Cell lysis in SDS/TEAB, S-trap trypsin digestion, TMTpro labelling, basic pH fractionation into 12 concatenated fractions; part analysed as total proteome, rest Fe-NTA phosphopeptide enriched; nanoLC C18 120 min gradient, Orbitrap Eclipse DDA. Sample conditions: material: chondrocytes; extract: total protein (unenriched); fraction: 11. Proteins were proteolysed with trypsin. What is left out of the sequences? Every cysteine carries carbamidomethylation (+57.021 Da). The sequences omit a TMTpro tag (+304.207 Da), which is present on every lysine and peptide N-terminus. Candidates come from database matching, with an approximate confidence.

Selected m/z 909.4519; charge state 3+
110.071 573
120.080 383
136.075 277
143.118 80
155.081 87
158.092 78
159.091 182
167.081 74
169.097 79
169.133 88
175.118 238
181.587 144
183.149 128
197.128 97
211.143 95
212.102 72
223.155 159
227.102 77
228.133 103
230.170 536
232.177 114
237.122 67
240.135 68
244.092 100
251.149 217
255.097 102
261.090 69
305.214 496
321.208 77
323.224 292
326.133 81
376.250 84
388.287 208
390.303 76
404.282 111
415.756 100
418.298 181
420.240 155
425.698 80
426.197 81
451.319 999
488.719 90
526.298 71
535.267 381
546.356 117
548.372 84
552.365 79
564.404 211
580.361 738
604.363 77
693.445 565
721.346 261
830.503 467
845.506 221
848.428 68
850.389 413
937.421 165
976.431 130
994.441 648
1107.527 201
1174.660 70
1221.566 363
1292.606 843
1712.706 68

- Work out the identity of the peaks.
  451.319 = y1 +K; 580.361 = y2 +E; 693.445 = y3 +L; 830.503 = y4 +H; 415.756 = y4++; 1174.660 = y7 +CAL; 420.240 = b1 +D; 535.267 = b2 +D; 721.346 = b3 +W; 850.389 = b4 +E; 937.421 = b5 +S; 994.441 = b6 +G; 1107.527 = b7 +L; 1221.566 = b8 +N; 1292.606 = b9 +A; 1712.706 = b12 +MEC; 976.431 = b6-H2O; 223.155 = LH-CO internal; 228.133 = LN internal; 251.149 = LH internal; 261.090 = ME internal; 110.071 = Imm-H; 159.091 = Imm-W; 305.214 = cleaved tag

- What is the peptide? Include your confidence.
  1. DDWESGLNAMECALHLEK [99%]

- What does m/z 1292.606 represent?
  At m/z 1292.606 the ion is b9, which denotes the first 9 residues (DDWESGLNA), charge 1+.

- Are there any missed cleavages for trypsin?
  No missed sites.

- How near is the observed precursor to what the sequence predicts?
  Computed m/z 909.4518, giving +0.1 ppm error.

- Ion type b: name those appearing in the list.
  b1, b2, b3, b4, b5, b6, b7, b8, b9 and b12.